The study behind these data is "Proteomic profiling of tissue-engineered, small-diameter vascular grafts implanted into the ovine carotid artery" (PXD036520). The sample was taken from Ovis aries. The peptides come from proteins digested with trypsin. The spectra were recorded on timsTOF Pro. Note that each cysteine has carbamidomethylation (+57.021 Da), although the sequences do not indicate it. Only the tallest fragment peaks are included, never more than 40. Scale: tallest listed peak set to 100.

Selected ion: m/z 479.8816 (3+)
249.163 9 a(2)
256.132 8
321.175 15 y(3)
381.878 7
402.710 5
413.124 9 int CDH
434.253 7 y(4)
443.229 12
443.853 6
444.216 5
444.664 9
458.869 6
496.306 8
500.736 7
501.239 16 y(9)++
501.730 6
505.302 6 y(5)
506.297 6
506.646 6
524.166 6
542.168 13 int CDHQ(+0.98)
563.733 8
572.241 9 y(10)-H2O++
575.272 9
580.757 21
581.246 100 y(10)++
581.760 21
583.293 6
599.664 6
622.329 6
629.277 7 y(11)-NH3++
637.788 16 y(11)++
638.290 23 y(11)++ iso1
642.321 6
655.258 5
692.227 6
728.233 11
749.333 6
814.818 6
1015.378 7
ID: YICDHQ(+0.98)DALSSK - medium, 80% / none of these - very low, 20%